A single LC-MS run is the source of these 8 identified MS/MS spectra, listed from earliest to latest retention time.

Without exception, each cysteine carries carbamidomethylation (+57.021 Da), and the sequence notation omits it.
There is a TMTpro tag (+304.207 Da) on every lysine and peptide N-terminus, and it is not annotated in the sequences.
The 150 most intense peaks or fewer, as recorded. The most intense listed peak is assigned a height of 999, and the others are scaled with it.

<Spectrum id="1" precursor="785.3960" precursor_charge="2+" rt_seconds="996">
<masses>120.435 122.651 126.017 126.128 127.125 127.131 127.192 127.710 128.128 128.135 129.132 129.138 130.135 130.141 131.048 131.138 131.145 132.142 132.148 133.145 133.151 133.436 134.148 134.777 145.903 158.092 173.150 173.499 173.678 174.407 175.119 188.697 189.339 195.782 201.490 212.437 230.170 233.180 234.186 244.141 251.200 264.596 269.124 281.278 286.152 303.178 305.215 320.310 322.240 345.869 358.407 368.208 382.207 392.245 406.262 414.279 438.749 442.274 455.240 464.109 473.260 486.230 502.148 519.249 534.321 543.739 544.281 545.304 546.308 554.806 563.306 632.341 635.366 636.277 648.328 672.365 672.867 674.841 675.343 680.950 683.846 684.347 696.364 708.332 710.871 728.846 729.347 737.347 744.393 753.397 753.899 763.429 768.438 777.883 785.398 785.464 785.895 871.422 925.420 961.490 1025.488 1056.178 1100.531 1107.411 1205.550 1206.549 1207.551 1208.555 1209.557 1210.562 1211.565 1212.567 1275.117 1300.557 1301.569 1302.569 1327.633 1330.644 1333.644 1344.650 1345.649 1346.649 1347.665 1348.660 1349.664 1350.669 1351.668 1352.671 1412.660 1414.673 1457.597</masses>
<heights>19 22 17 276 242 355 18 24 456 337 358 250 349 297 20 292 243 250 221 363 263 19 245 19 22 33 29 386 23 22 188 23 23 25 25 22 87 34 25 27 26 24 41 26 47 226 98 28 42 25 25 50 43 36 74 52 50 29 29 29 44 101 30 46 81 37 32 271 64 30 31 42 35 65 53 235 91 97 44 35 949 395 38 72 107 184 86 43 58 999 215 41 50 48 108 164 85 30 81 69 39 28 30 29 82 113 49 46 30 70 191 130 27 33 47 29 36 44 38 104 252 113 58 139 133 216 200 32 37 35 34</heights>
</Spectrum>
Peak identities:
126.128	tag reporter
127.125	tag reporter
127.131	tag reporter
128.128	tag reporter
128.135	tag reporter
129.132	tag reporter
129.138	tag reporter
130.135	tag reporter
130.141	tag reporter
131.138	tag reporter
131.145	tag reporter
132.142	tag reporter
132.148	tag reporter
133.145	tag reporter
133.151	tag reporter
134.148	tag reporter
158.092	y1-NH3
175.119	y1
286.152	y2-NH3
303.178	y2
305.215	tag ion
406.262	b1
534.321	b2
545.304	y4
546.308	y4 iso1
635.366	b3
753.397	precursor-CH4SO++
753.899	precursor-CH4SO++ iso1
763.429	b4
785.398	precursor++
785.895	precursor++ iso1
871.422	y7-CH4SO
961.490	b6-CH4SO
1025.488	b6
1100.531	y9-CH4SO
Sequence: TQTQM(ox)DLEQR [0.90]
Molecular formula: C57[13C]7H109N17[15N]2O24S
Precursor mass error: -0.9 ppm
Share of listed intensity explained: 51%
Bonds covered: 7 of 9
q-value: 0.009
Stretches of unproven order: M5-D6, L7-E8

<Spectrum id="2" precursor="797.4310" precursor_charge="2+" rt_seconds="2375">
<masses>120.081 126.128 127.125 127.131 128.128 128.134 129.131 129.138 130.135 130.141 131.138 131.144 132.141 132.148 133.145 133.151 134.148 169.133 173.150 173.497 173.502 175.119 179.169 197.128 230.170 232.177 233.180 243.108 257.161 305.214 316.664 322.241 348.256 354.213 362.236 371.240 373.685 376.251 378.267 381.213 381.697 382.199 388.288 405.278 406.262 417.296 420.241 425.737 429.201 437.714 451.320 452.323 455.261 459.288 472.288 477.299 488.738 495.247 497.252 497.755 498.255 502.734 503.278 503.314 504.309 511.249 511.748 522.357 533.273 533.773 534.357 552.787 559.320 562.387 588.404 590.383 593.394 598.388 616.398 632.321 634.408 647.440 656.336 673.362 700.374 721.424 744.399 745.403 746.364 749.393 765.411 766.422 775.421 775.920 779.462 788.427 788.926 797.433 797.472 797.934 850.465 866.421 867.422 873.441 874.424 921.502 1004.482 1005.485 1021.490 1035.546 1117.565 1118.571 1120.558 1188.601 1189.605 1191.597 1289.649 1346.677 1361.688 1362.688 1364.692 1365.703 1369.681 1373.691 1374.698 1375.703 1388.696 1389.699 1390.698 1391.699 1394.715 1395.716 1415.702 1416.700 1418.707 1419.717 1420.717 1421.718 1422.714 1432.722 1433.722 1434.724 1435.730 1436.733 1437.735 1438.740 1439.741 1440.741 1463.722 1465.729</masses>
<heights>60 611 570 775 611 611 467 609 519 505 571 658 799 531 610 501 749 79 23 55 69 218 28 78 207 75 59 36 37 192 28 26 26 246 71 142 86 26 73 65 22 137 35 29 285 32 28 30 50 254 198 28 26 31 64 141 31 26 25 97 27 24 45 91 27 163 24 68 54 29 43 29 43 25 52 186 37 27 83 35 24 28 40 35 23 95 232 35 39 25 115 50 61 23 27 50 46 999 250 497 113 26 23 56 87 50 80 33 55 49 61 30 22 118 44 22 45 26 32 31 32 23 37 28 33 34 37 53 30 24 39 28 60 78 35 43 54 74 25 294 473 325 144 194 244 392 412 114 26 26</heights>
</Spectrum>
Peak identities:
126.128	tag reporter
127.125	tag reporter
127.131	tag reporter
128.128	tag reporter
128.134	tag reporter
129.131	tag reporter
129.138	tag reporter
130.135	tag reporter
130.141	tag reporter
131.138	tag reporter
131.144	tag reporter
132.141	tag reporter
132.148	tag reporter
133.145	tag reporter
133.151	tag reporter
134.148	tag reporter
175.119	y1
257.161	y2-NH3
305.214	tag ion
354.213	y3-NH3
371.240	y3
378.267	a1
406.262	b1
455.261	y4-NH3
459.288	b2-H2O
472.288	y4
477.299	b2
559.320	y5
562.387	a3
590.383	b3
656.336	y6-NH3
673.362	y6
721.424	b4
744.399	y7
745.403	y7 iso1
788.427	precursor-H2O++
788.926	precursor-H2O++ iso1
797.433	precursor++
797.934	precursor++ iso1
850.465	b5
873.441	y8
921.502	b6
1004.482	y9
1005.485	y9 iso1
1035.546	b7
1117.565	y10
1118.571	y10 iso1
1188.601	y11
1189.605	y11 iso1
Sequence: TALMEANSTPVR [0.99]
Molecular formula: C61[13C]7H117N17[15N]2O22S
Precursor mass error: -2.7 ppm
Share of listed intensity explained: 65%
Bonds covered: 10 of 11
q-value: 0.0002
Stretches of unproven order: P10-V11

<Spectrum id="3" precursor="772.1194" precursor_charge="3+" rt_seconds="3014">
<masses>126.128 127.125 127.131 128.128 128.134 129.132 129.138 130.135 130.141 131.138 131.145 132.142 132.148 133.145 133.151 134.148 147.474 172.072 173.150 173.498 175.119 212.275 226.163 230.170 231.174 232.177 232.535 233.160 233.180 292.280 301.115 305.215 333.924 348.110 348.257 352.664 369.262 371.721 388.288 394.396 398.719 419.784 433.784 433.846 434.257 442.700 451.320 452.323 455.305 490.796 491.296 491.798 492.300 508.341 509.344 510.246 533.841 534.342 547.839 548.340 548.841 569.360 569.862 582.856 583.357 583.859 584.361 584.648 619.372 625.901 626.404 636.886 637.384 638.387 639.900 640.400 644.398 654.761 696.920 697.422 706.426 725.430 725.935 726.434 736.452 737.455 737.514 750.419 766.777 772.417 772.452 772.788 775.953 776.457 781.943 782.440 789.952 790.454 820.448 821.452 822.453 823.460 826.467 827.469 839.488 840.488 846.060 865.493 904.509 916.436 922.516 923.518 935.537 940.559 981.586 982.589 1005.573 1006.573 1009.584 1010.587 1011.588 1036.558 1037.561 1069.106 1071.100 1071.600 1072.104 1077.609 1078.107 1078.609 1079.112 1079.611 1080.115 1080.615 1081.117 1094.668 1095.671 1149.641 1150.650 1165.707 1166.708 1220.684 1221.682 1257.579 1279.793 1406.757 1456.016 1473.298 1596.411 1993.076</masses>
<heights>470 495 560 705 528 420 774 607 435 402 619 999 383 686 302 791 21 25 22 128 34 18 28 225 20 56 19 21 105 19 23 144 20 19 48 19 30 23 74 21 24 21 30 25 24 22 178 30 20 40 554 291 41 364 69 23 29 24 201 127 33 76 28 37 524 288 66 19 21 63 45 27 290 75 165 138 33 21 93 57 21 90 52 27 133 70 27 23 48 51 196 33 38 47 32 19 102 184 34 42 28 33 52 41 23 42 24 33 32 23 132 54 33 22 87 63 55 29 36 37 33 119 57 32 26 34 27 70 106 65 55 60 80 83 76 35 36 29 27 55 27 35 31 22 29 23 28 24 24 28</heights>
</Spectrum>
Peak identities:
126.128	tag reporter
127.125	tag reporter
127.131	tag reporter
128.128	tag reporter
128.134	tag reporter
129.132	tag reporter
129.138	tag reporter
130.135	tag reporter
130.141	tag reporter
131.138	tag reporter
131.145	tag reporter
132.142	tag reporter
132.148	tag reporter
133.145	tag reporter
133.151	tag reporter
134.148	tag reporter
172.072	NG internal
226.163	y1++
301.115	NGE internal
305.215	tag ion
369.262	b1++
433.784	b2++
451.320	y1
452.323	y1 iso1
491.296	b3++
491.798	b3++ iso1
492.300	b3++ iso2
508.341	y2
509.344	y2 iso1
547.839	b4++
548.340	b4++ iso1
548.841	b4++ iso2
583.357	b5++
583.859	b5++ iso1
584.361	b5++ iso2
619.372	y3-H2O
637.384	y3
638.387	y3 iso1
639.900	b6++
640.400	b6++ iso1
696.920	b7++
697.422	b7++ iso1
725.430	b8++
725.935	b8++ iso1
726.434	b8++ iso2
736.452	y4
737.455	y4 iso1
737.514	b1
789.952	b9++
790.454	b9++ iso1
839.488	b10++
865.493	y5
904.509	y6-H2O
922.516	y6
923.518	y6 iso1
981.586	b3
982.589	b3 iso1
1036.558	y7
1037.561	y7 iso1
1094.668	b4
1095.671	b4 iso1
1149.641	y8
1150.650	y8 iso1
1165.707	b5
1166.708	b5 iso1
1220.684	y9
1221.682	y9 iso1
Sequence: KEDIAINGEVEGK [0.99]
Molecular formula: C83[13C]21H175N19[15N]6O32
Precursor mass error: +0.1 ppm
Share of listed intensity explained: 81%
Bonds covered: 12 of 12
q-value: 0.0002
Stretches of unproven order: none

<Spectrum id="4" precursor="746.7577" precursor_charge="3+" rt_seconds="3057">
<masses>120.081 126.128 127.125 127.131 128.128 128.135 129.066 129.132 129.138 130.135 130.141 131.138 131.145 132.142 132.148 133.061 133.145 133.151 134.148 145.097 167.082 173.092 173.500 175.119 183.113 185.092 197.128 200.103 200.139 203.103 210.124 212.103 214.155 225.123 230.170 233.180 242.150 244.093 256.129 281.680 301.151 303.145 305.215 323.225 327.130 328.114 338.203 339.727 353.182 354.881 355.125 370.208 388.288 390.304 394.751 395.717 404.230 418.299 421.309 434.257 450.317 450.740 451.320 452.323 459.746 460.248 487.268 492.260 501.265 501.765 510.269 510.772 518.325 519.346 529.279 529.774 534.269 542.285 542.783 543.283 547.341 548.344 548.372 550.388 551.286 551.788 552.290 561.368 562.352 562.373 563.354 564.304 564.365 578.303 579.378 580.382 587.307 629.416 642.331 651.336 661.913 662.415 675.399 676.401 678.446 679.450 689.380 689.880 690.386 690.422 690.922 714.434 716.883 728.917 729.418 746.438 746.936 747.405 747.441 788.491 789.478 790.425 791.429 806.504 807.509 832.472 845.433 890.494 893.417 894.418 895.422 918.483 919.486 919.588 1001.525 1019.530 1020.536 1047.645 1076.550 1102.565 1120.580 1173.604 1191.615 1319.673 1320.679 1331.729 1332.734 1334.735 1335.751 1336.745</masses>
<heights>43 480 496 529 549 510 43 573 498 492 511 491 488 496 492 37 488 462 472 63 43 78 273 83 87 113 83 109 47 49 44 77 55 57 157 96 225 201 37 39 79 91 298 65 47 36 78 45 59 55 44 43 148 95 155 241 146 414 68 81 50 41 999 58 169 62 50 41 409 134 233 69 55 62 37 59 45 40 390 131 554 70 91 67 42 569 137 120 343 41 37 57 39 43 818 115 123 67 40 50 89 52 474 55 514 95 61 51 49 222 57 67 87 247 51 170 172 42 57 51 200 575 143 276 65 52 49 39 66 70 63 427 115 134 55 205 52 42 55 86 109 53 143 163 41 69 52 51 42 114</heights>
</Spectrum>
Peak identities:
126.128	tag reporter
127.125	tag reporter
127.131	tag reporter
128.128	tag reporter
128.135	tag reporter
129.132	tag reporter
129.138	tag reporter
130.135	tag reporter
130.141	tag reporter
131.138	tag reporter
131.145	tag reporter
132.142	tag reporter
132.148	tag reporter
133.145	tag reporter
133.151	tag reporter
134.148	tag reporter
145.097	TA-CO internal
173.092	TA internal
185.092	TT-H2O internal
200.103	AQ internal
203.103	TT internal
214.155	QL-CO internal
242.150	QL internal
244.093	QD internal
281.680	y2-NH3++
301.151	TAQ internal
305.215	tag ion
339.727	y3++
370.208	QLQ internal
390.304	a1
418.299	b1
451.320	y1
452.323	y1 iso1
519.346	a2
547.341	b2
548.344	b2 iso1
561.368	y2-H2O
562.352	y2-NH3
562.373	y2-H2O iso1
563.354	y2-NH3 iso1
579.378	y2
580.382	y2 iso1
675.399	b3
676.401	b3 iso1
678.446	y3
679.450	y3 iso1
788.491	y4-H2O
789.478	y4-NH3
790.425	b4
791.429	b4 iso1
806.504	y4
807.509	y4 iso1
890.494	a5
918.483	b5
919.486	b5 iso1
919.588	y5
1001.525	b6-H2O
1019.530	b6
1020.536	b6 iso1
1047.645	y6
1102.565	b7-H2O
1120.580	b7
1173.604	b8-H2O
1191.615	b8
1319.673	b9
1320.679	b9 iso1
Sequence: LEQDQTTAQLQVQK [0.99]
Molecular formula: C84[13C]14H166N22[15N]4O32
Precursor mass error: +0.0 ppm
Share of listed intensity explained: 68%
Bonds covered: 13 of 13
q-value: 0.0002
Stretches of unproven order: none

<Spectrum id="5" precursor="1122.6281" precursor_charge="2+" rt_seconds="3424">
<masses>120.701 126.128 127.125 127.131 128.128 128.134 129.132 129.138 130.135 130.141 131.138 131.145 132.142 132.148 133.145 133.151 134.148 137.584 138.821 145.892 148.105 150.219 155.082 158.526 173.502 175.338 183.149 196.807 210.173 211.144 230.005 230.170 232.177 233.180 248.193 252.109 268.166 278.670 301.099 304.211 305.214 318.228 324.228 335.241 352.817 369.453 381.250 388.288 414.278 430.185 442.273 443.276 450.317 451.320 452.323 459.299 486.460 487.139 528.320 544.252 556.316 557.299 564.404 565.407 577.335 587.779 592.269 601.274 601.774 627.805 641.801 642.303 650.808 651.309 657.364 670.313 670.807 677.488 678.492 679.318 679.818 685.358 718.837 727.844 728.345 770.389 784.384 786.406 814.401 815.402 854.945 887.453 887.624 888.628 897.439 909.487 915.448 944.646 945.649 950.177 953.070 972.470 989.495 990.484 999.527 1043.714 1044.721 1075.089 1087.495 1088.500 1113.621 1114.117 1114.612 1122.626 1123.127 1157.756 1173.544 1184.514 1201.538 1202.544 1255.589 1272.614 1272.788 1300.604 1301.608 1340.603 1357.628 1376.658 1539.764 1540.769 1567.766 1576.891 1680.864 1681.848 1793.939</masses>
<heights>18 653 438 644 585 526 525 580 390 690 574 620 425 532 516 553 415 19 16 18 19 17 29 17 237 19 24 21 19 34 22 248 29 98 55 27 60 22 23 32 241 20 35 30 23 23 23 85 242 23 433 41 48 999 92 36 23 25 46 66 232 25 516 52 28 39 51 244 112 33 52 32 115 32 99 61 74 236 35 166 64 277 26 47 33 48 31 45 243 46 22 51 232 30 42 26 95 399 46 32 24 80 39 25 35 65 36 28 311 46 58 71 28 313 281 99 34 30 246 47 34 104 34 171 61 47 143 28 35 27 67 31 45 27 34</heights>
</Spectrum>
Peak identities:
126.128	tag reporter
127.125	tag reporter
127.131	tag reporter
128.128	tag reporter
128.134	tag reporter
129.132	tag reporter
129.138	tag reporter
130.135	tag reporter
130.141	tag reporter
131.138	tag reporter
131.145	tag reporter
132.142	tag reporter
132.148	tag reporter
133.145	tag reporter
133.151	tag reporter
134.148	tag reporter
155.082	GP internal
183.149	PL-CO internal
211.144	PL internal
268.166	GPL internal
305.214	tag ion
324.228	PLI internal
381.250	GPLI internal
414.278	a1
442.273	b1
443.276	b1 iso1
451.320	y1
452.323	y1 iso1
528.320	a2
544.252	b7++
556.316	b2
564.404	y2
565.407	y2 iso1
592.269	b8-H2O++
601.274	b8++
601.774	b8++ iso1
641.801	b9-H2O++
642.303	b9-H2O++ iso1
650.808	b9++
651.309	b9++ iso1
657.364	a3
670.313	b10-H2O++
670.807	b10-NH3++
677.488	y3
678.492	y3 iso1
679.318	b10++
679.818	b10++ iso1
685.358	b3
718.837	b11-H2O++
727.844	b11++
728.345	b11++ iso1
784.384	b12++
786.406	a4
814.401	b4
815.402	b4 iso1
887.453	a5
887.624	y5
888.628	y5 iso1
897.439	b5-H2O
915.448	b5
944.646	y6
945.649	y6 iso1
972.470	b6
1043.714	y7
1044.721	y7 iso1
1087.495	b7
1088.500	b7 iso1
1113.621	precursor-H2O++
1114.117	precursor-H2O++ iso1
1114.612	precursor-H2O++ iso2
1122.626	precursor++
1123.127	precursor++ iso1
1157.756	y8
1173.544	a8
1184.514	b8-NH3
1201.538	b8
1202.544	b8 iso1
1272.614	a9
1272.788	y9
1300.604	b9
1301.608	b9 iso1
1340.603	b10-NH3
1357.628	b10
1539.764	a12
1540.769	a12 iso1
1567.766	b12
1680.864	b13
1793.939	b14
Sequence: HNEETGDNVGPLIIK [0.99]
Molecular formula: C86[13C]14H164N22[15N]4O31
Precursor mass error: +0.4 ppm
Share of listed intensity explained: 90%
Bonds covered: 14 of 14
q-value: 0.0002
Stretches of unproven order: none

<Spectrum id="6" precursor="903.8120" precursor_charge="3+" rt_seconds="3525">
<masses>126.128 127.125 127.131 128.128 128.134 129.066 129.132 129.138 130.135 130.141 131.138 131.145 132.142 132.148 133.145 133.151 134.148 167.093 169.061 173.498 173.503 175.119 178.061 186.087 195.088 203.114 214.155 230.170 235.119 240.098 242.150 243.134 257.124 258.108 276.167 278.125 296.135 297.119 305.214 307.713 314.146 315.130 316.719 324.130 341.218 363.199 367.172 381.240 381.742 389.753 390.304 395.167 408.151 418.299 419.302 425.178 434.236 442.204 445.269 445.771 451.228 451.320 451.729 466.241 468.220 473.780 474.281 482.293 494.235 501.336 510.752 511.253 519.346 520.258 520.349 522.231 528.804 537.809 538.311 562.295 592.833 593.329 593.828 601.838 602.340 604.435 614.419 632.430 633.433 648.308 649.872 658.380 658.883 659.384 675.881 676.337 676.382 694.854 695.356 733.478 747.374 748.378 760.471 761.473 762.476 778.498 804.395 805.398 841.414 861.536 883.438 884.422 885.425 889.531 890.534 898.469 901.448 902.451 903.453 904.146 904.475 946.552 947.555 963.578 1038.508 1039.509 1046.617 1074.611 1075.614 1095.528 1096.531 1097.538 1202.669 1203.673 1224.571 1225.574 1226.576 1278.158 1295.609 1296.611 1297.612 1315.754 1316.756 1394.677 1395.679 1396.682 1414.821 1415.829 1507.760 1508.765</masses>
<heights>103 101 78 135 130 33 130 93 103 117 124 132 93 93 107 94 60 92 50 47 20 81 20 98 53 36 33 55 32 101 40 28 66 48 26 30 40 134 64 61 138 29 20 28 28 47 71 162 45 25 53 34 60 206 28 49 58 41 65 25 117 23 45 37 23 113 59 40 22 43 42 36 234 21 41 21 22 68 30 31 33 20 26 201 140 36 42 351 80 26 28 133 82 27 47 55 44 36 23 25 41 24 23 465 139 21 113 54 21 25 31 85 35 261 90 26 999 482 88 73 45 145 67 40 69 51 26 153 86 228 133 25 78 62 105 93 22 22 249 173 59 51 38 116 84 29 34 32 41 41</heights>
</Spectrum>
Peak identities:
126.128	tag reporter
127.125	tag reporter
127.131	tag reporter
128.128	tag reporter
128.134	tag reporter
129.066	GA internal
129.132	tag reporter
129.138	tag reporter
130.135	tag reporter
130.141	tag reporter
131.138	tag reporter
131.145	tag reporter
132.142	tag reporter
132.148	tag reporter
133.145	tag reporter
133.151	tag reporter
134.148	tag reporter
167.093	GH-CO internal
175.119	y1
186.087	QG internal
195.088	GH internal
214.155	QL-CO internal
235.119	HP internal
240.098	EQ-H2O internal
242.150	QL internal
243.134	LE internal
257.124	QQ internal
258.108	EQ internal
276.167	y2
297.119	EQG-H2O internal
305.214	tag ion
314.146	QGQ internal
315.130	EQG internal
324.130	EGH internal
341.218	QLV internal
363.199	y3
390.304	a1
395.167	AEGH internal
418.299	b1
419.302	b1 iso1
434.236	y4
442.204	QGQQ internal
451.228	y9++
451.729	y9++ iso1
468.220	PGANQ internal
501.336	b2-H2O
510.752	y10-H2O++
511.253	y10-H2O++ iso1
519.346	b2
520.349	b2 iso1
562.295	y5
604.435	a3
614.419	b3-H2O
632.430	b3
633.433	b3 iso1
648.308	y13++
676.337	y6
733.478	a4
747.374	y7
748.378	y7 iso1
761.473	b4
762.476	b4 iso1
804.395	y8
805.398	y8 iso1
861.536	a5
883.438	y9-H2O
884.422	y9-NH3
885.425	y9-NH3 iso1
889.531	b5
890.534	b5 iso1
901.448	y9
902.451	y9 iso1
903.453	y9 iso2
946.552	b6
947.555	b6 iso1
1038.508	y10
1039.509	y10 iso1
1046.617	a7
1074.611	b7
1075.614	b7 iso1
1095.528	y11
1096.531	y11 iso1
1097.538	y11 iso2
1202.669	b8
1203.673	b8 iso1
1224.571	y12
1225.574	y12 iso1
1226.576	y12 iso2
1295.609	y13
1296.611	y13 iso1
1297.612	y13 iso2
1315.754	b9
1316.756	b9 iso1
1394.677	y14
1395.679	y14 iso1
1396.682	y14 iso2
1414.821	b10
1415.829	b10 iso1
1507.760	y15
1508.765	y15 iso1
Sequence: LTLEQGQQLVAEGHPGANQASTR [0.99]
Molecular formula: C108[13C]7H190N34[15N]2O39
Precursor mass error: -0.9 ppm
Share of listed intensity explained: 80%
Bonds covered: 22 of 22
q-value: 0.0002
Stretches of unproven order: none

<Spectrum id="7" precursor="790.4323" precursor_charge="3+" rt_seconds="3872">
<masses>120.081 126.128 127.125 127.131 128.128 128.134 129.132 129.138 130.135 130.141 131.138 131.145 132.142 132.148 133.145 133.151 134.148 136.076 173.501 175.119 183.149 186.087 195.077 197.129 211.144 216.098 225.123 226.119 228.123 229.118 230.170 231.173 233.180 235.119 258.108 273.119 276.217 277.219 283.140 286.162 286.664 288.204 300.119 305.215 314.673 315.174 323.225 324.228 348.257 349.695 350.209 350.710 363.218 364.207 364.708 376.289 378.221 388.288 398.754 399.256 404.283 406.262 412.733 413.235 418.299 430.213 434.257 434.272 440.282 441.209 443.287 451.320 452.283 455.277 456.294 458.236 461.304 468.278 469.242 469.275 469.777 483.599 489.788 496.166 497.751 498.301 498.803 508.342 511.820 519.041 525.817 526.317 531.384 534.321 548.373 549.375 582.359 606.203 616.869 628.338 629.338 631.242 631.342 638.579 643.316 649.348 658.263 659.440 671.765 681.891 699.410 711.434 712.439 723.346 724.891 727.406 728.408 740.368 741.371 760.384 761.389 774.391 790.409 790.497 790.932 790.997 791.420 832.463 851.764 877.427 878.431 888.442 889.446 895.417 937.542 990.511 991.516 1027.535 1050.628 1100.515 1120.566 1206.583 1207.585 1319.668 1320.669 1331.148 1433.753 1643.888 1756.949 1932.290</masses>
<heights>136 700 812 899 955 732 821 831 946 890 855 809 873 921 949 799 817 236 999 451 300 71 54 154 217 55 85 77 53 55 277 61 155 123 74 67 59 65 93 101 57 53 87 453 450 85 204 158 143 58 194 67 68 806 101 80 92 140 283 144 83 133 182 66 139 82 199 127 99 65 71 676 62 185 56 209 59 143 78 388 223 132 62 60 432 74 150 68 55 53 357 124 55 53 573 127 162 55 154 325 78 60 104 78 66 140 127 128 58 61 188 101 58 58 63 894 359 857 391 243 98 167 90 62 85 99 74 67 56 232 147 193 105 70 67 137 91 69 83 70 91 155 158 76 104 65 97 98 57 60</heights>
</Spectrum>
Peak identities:
126.128	tag reporter
127.125	tag reporter
127.131	tag reporter
128.128	tag reporter
128.134	tag reporter
129.132	tag reporter
129.138	tag reporter
130.135	tag reporter
130.141	tag reporter
131.138	tag reporter
131.145	tag reporter
132.142	tag reporter
132.148	tag reporter
133.145	tag reporter
133.151	tag reporter
134.148	tag reporter
175.119	y1
273.119	y2-NH3
283.140	PGQ internal
286.162	b2++
286.664	b2++ iso1
305.215	tag ion
314.673	b3++
315.174	b3++ iso1
324.228	PIL internal
364.207	b4++
364.708	b4++ iso1
406.262	a1
412.733	b5++
413.235	b5++ iso1
430.213	y8-H2O++
434.257	b1
441.209	y4-NH3
458.236	y4
469.275	b6++
469.777	b6++ iso1
525.817	b7++
526.317	b7++ iso1
582.359	b8++
616.869	b9-H2O++
628.338	b3
629.338	b3 iso1
643.316	y6
699.410	a4
723.346	y7-NH3
727.406	b4
728.408	b4 iso1
740.368	y7
741.371	y7 iso1
877.427	y8
878.431	y8 iso1
937.542	b6
990.511	y9
991.516	y9 iso1
1050.628	b7
1206.583	y11
1207.585	y11 iso1
1319.668	y12
1320.669	y12 iso1
Sequence: EHGVPILISEIHPGQPADR [0.99]
Molecular formula: C99[13C]7H170N28[15N]2O31
Precursor mass error: -3.1 ppm
Share of listed intensity explained: 67%
Bonds covered: 14 of 18
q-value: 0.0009
Stretches of unproven order: S9-E10, G14-Q15, P16-D18

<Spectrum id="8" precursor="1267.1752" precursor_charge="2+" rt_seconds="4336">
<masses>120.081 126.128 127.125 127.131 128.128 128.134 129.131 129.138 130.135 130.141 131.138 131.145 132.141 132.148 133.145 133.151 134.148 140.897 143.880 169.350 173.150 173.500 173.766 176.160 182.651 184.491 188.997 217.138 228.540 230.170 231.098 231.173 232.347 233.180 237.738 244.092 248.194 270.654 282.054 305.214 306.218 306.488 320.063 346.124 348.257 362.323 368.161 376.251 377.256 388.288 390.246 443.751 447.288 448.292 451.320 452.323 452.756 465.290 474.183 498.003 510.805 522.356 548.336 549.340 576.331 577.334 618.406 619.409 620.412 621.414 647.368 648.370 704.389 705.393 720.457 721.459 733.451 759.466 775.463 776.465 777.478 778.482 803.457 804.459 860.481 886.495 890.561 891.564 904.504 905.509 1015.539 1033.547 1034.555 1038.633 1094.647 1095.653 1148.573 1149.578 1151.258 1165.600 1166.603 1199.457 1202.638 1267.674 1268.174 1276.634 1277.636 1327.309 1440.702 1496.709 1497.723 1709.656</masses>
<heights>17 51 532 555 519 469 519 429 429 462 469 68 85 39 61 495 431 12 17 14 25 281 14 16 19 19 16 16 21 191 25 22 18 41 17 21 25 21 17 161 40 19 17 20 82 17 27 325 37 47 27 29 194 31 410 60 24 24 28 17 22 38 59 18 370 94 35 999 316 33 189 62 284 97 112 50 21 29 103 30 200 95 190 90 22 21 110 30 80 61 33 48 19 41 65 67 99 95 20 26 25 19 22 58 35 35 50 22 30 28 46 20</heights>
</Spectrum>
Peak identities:
120.081	immonium F
126.128	tag reporter
127.125	tag reporter
127.131	tag reporter
128.128	tag reporter
128.134	tag reporter
129.131	tag reporter
129.138	tag reporter
130.135	tag reporter
130.141	tag reporter
131.138	tag reporter
131.145	tag reporter
132.141	tag reporter
132.148	tag reporter
133.145	tag reporter
133.151	tag reporter
134.148	tag reporter
231.098	TE internal
244.092	DQ internal
305.214	tag ion
306.218	tag ion iso1
346.124	TED internal
348.257	a1
368.161	YGF internal
376.251	b1
377.256	b1 iso1
447.288	b2
448.292	b2 iso1
451.320	y1
452.323	y1 iso1
474.183	TEDQ internal
522.356	y2
548.336	a3
549.340	a3 iso1
576.331	b3
577.334	b3 iso1
619.409	y3
620.412	y3 iso1
621.414	y3 iso2
647.368	b4
648.370	b4 iso1
704.389	b5
705.393	b5 iso1
720.457	y4
721.459	y4 iso1
759.466	y5-H2O
775.463	a6
776.465	a6 iso1
777.478	y5
778.482	y5 iso1
803.457	b6
804.459	b6 iso1
886.495	b7-H2O
890.561	y6
891.564	y6 iso1
904.504	b7
905.509	b7 iso1
1015.539	b8-H2O
1033.547	b8
1034.555	b8 iso1
1094.647	y8
1095.653	y8 iso1
1148.573	b9
1149.578	b9 iso1
1276.634	b10
1277.636	b10 iso1
1496.709	b12
1497.723	b12 iso1
Sequence: AAEAGVTEDQYGFLGTPAK [0.99]
Molecular formula: C101[13C]14H179N23[15N]4O36
Precursor mass error: +0.1 ppm
Share of listed intensity explained: 89%
Bonds covered: 18 of 18
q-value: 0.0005
Stretches of unproven order: none

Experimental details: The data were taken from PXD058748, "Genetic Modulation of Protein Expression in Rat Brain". The sample is from Rattus norvegicus. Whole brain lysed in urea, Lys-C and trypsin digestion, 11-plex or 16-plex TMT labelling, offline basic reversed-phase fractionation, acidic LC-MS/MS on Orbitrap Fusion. Proteins were cut into peptides with trypsin. Instrument used: Orbitrap Fusion. Fragmentation used: HCD.